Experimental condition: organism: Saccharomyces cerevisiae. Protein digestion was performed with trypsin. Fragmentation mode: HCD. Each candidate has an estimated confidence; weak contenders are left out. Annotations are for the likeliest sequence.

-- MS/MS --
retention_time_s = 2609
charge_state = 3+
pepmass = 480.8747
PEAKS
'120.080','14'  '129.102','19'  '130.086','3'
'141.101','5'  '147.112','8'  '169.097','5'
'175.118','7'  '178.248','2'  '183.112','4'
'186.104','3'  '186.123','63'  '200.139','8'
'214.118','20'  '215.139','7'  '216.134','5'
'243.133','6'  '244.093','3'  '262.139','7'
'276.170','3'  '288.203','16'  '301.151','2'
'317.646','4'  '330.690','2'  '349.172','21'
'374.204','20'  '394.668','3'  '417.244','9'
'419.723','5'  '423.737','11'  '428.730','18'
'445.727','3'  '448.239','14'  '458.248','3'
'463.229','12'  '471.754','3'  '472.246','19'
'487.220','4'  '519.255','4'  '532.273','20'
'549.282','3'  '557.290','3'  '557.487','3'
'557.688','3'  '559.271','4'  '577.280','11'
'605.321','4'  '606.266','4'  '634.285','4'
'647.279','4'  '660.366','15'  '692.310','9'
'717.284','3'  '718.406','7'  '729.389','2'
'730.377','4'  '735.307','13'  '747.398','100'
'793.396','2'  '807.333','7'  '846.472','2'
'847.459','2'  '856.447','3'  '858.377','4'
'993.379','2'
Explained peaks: [(120.080, "Imm-F"), (129.102, "y(1)-H2O"), (130.086, "y(1)-NH3"), (147.112, "y(1)"), (262.139, "y(2)"), (276.170, "b(2)"), (317.646, "b(5)^2+"), (349.172, "y(3)"), (448.239, "y(4)"), (519.255, "b(4)"), (559.271, "y(5)-H2O"), (577.280, "y(5)"), (634.285, "b(5)"), (647.279, "y(11)^2+"), (692.310, "y(6)"), (807.333, "y(7)"), (993.379, "b(8)")]
ID: FKNEDN(deam)DEVSDK
ID confidence: firm, 99%
Other contenders: none
Modifications: deamidation on N6
Share of listed intensity explained: 23%
Bond coverage: 10 of 11
Neutral mass: 1439.602 Da
Order not fixed by the main ion series: N3-E4